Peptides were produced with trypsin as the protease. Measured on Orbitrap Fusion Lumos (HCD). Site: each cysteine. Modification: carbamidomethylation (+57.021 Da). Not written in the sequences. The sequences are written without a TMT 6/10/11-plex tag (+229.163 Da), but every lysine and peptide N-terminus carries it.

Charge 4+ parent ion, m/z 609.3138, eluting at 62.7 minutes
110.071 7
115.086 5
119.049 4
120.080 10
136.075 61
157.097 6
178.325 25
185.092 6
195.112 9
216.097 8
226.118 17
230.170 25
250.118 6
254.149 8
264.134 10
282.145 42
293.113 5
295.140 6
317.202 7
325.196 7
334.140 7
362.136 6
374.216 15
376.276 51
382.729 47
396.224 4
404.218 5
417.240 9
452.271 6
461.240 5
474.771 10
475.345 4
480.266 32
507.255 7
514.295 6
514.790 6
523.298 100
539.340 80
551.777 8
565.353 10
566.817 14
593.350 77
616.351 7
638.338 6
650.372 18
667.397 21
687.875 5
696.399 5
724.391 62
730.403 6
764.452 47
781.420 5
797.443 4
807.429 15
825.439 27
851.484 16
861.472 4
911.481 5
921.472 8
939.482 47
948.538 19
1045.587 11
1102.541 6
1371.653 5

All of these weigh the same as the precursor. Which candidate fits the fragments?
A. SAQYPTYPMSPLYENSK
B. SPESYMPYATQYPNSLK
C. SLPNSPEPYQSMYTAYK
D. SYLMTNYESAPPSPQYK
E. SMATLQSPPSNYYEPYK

It is D, SYLMTNYESAPPSPQYK.

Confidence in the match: very strong, 99%
Peaks accounted for:
523.298	y7++
539.340	y2
593.350	b3
724.391	b4
136.075	Imm-Y
376.276	y1
764.452	y4
382.729	y4++
939.482	b6
282.145	int. PPS
480.266	b2
825.439	b5
230.170	tag ion
667.397	y3
948.538	y6
650.372	y3-NH3
226.118	int. PQ
851.484	y5
807.429	b5-H2O
374.216	y4-NH3++
1045.587	y7
474.771	y6++
565.353	a3
264.134	int. PPS-H2O
417.240	y5-H2O++
195.112	int. PP
216.097	int. TN
921.472	b6-H2O
507.255	int. PPSPQ
317.202	b1
514.295	y7-H2O++
514.790	y7-NH3++
185.092	int. PS
452.271	a2
1102.541	b7
157.097	int. PS-CO
911.481	a6
1371.653	b10-H2O
696.399	a4
293.113	int. YE
797.443	a5